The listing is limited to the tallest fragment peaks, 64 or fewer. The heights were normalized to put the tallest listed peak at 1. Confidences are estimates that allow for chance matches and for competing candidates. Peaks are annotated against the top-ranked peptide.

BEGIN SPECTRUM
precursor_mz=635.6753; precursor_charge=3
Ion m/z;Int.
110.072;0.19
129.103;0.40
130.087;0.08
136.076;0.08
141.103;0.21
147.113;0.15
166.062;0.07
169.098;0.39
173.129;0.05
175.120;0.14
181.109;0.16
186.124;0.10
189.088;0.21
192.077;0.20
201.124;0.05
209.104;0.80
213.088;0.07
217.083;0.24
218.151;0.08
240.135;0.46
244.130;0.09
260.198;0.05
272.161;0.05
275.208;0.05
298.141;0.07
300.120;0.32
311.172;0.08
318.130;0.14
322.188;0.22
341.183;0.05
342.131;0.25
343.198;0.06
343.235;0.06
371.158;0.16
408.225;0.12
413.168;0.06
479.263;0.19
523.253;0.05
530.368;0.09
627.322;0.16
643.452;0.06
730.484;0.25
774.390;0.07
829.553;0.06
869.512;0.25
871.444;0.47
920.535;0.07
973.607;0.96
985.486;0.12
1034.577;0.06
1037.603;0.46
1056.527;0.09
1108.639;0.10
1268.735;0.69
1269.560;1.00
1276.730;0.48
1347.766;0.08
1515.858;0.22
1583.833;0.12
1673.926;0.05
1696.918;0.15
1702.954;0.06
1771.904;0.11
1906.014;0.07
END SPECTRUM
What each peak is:
- 209.104: b2
- 871.444: y9
- 129.103: y1-H2O
- 322.188: b3
- 110.072: immonium H
- 627.322: y7
- 181.109: a2
- 147.113: y1
- 1696.918: y17
- 1583.833: y16
- 985.486: y10
- 1056.527: y11
- 130.087: y1-NH3
- 218.151: y2
- 920.535: b9
- 774.390: y8
- 1034.577: b10
- 343.198: internal LGTA
- 272.161: internal LGT
- 201.124: y2-NH3
Likeliest peptide: AHLGTALK[Carbamidomethyl]ANPFGGASHAK, probability 0.70; else another sequence or form, probability 0.30
Precursor neutral mass: 1904.004 Da

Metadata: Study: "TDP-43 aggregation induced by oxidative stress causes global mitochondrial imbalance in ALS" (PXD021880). Sample: Mus musculus. Proteolytic enzyme: trypsin. The data come from Q Exactive HF. Note that fragments of known charge are reported as if singly charged.